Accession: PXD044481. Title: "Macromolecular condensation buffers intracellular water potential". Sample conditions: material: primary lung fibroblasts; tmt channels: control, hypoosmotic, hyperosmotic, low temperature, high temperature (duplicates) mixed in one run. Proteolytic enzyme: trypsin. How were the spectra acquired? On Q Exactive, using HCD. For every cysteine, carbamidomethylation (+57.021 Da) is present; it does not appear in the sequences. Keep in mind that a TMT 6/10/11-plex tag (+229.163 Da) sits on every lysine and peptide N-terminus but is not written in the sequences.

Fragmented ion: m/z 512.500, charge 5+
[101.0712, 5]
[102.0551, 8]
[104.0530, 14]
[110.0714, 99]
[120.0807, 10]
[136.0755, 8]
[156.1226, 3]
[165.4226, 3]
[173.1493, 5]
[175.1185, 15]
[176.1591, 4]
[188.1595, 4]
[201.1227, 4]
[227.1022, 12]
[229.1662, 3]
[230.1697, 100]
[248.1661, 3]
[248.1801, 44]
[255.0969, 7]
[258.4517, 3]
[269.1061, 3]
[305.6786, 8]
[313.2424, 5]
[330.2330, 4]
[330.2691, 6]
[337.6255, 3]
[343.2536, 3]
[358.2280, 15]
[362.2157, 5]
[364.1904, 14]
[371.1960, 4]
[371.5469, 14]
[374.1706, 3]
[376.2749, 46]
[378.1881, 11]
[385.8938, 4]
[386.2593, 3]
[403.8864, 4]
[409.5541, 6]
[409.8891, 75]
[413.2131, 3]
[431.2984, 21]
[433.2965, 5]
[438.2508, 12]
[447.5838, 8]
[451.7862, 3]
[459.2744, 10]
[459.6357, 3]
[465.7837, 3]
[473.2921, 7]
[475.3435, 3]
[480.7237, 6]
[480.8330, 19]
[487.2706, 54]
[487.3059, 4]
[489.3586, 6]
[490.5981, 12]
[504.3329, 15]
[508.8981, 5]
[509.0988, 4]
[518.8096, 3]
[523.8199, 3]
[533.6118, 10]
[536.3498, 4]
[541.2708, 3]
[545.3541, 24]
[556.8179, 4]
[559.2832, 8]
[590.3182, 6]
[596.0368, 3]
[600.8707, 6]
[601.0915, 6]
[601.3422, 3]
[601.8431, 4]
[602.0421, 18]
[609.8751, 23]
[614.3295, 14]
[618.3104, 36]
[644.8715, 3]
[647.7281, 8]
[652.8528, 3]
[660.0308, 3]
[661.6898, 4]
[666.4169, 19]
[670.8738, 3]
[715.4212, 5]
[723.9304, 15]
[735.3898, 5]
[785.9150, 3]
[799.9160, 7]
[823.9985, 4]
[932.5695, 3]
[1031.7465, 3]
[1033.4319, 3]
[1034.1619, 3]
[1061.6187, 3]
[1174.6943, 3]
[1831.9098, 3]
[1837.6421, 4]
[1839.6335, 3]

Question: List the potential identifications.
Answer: QEMHKDLEEVKQK - 99%

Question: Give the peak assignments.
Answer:
101.0712 → imm Q
102.0551 → imm E
104.0530 → imm M
110.0714 → imm H
230.1697 → intact tag
269.1061 → int MH
330.2330 → a1
358.2280 → b1
371.5469 → b5 3+
376.2749 → y1
378.1881 → b4 2+
409.8891 → b6 3+
431.2984 → y3 2+
447.5838 → b7 3+
459.2744 → a2
473.2921 → int KD
480.8330 → y4 2+
487.2706 → b2
487.3059 → y2-NH3
490.5981 → b8 3+
504.3329 → y2
508.8981 → prec-H2O 5+
509.0988 → prec-NH3 5+
533.6118 → b9 3+
536.3498 → y5-H2O 2+
545.3541 → y5 2+
556.8179 → b5 2+
590.3182 → a3
600.8707 → y6-H2O 2+
602.0421 → y9 3+
609.8751 → y6 2+
614.3295 → b6 2+
618.3104 → b3
647.7281 → y10 3+
666.4169 → y7 2+
670.8738 → b7 2+
715.4212 → y8-NH3 2+
723.9304 → y8 2+
735.3898 → b8 2+
799.9160 → b9 2+

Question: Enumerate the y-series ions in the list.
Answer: y1, y2, y3, y4, y5, y6, y7, y8, y9 and y10.

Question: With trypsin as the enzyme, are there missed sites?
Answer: The enzyme failed to cut after K5 and K11, giving a count of 2.

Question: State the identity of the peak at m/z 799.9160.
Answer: That peak, m/z 799.9160, is b9 2+: the first 9 residues (QEMHKDLEE), charge 2+.

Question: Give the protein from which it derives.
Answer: Apolipoprotein A-I (APOA1, P15497, Bos taurus), residues 107 to 119.